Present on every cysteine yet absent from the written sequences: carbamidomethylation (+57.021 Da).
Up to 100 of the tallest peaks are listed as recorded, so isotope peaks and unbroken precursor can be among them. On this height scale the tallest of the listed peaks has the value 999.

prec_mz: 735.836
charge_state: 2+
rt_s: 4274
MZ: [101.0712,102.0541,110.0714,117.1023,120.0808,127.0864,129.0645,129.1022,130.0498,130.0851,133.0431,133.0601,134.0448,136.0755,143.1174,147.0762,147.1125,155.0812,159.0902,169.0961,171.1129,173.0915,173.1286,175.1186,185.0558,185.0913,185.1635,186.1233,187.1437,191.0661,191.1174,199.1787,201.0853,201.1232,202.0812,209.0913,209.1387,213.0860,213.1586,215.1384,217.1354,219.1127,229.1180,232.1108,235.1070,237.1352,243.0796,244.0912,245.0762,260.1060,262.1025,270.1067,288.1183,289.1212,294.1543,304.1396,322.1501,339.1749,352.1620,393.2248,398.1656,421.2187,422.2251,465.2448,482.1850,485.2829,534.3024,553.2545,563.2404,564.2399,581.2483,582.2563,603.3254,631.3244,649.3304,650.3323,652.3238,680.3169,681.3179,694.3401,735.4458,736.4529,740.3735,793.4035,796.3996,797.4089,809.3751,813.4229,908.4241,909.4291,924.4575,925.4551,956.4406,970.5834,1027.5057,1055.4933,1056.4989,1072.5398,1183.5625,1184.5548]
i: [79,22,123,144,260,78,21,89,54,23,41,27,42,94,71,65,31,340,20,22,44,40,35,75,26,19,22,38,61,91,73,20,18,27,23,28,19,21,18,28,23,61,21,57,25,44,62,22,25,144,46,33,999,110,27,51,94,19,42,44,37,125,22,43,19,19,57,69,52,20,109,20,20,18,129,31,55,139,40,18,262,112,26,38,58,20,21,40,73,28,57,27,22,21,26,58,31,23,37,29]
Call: VCPSHVLDFQPGD [99%]
Mods: only the fixed ones | Formula: C64H95N17O21S | Calculated mass: 1469.6609 Da | Share of listed intensity explained: 53% | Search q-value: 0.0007 | Peptide ends: one end was not made by the enzyme
Annotated peaks:
101.0712 imm Q
110.0714 imm H
120.0808 imm F
133.0431 imm C(cam)
134.0448 y1
191.0661 y2
232.1108 a2
260.1060 b2
270.1067 y3-H2O
288.1183 y3
289.1212 y3 iso1
304.1396 PSH-H2O internal
322.1501 PSH internal
398.1656 y4-H2O
421.2187 PSHV internal
422.2251 PSHV internal iso1
465.2448 HVLD internal
534.3024 PSHVL internal
553.2545 a5
563.2404 y5
564.2399 y5 iso1
581.2483 b5
582.2563 b5 iso1
649.3304 PSHVLD internal
650.3323 PSHVLD internal iso1
652.3238 a6
680.3169 b6
681.3179 b6 iso1
793.4035 b7
908.4241 b8
909.4291 b8 iso1
1027.5057 a9
1055.4933 b9
1056.4989 b9 iso1
1183.5625 b10

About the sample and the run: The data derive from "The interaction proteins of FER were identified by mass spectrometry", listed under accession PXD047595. Species: Arabidopsis thaliana. Recorded for this sample: genotype: FER-GFP transgenic; treatment: FER-GFP pull-down. The protease used was trypsin. These are HCD spectra acquired on Q Exactive Plus.